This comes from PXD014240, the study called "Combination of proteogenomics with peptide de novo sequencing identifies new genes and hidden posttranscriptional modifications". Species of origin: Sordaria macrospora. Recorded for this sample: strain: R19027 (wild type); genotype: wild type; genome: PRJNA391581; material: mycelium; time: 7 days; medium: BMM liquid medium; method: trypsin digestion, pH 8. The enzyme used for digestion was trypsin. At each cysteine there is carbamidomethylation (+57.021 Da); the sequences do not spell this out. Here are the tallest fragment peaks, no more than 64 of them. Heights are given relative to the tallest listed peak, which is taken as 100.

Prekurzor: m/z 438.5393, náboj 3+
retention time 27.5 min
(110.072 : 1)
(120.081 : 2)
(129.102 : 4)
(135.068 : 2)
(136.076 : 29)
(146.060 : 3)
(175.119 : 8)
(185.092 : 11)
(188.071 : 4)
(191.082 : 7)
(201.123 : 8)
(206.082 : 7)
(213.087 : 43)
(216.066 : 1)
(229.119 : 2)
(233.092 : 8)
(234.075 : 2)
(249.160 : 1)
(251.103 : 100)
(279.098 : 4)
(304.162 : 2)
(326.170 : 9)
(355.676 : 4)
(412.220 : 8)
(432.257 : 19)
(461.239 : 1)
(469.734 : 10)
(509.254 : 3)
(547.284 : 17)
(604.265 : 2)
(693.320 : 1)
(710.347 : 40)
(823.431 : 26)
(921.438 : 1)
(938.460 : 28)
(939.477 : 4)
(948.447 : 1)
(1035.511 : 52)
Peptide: DYPDIYDKER
Assignment confidence: almost certain
Modifications: none
Formula: C58H84N14O21
Calculated mass: 1312.5935 Da
Residues the ladder does not order: D1-Y2
Peak identities: 136.076 Imm-Y, 175.119 y1, 185.092 internal PD-CO, 201.123 internal DI-CO, 213.087 internal PD, 229.119 internal DI, 251.103 a2, 279.098 b2, 304.162 y2, 326.170 internal PDI, 355.676 y5²⁺, 412.220 y6²⁺, 432.257 y3, 469.734 y7²⁺, 509.254 y8-H2O²⁺, 547.284 y4, 604.265 b5, 693.320 y5-NH3, 710.347 y5, 823.431 y6, 921.438 y7-NH3, 938.460 y7, 1035.511 y8